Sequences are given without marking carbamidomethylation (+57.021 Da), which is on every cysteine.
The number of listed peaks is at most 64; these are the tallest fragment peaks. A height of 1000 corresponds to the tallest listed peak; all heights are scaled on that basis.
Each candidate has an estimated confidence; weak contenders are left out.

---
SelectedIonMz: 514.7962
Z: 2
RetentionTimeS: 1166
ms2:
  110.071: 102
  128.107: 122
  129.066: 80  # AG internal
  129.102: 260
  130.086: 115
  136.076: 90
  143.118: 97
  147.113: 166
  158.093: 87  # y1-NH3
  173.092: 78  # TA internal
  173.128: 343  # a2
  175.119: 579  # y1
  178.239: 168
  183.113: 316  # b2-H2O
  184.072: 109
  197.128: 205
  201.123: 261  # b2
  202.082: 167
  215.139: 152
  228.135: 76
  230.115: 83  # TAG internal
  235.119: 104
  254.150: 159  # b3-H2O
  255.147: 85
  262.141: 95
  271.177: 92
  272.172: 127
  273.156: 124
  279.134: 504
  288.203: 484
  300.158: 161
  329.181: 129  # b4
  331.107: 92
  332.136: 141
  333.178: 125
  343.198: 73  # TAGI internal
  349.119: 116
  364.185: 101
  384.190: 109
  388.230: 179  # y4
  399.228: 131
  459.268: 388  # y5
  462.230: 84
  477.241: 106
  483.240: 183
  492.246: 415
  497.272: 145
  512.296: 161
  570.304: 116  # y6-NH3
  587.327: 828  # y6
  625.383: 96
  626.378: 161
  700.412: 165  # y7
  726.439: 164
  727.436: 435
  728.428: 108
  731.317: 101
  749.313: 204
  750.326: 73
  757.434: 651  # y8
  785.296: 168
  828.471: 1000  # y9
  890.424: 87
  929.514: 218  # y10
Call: VTAGIQAAAAR
Est. probability: 99%
Modified residues: none; Formula: C43H77N15O14; Calculated monoisotopic mass: 1027.5774 Da; Precursor mass error: +0.4 ppm; Share of listed intensity explained: 45%; Bonds covered: 8 of 10; Taxon: Moorella thermoacetica; Measured neutral mass: 1027.578 Da; Order not shown by the fragments: none

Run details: Sampled organism(s): Moorella thermoacetica ATCC 39073. The sample: strain: ATCC 39073. Proteins were digested with trypsin. MS/MS on Orbitrap Fusion Lumos, fragmentation by HCD.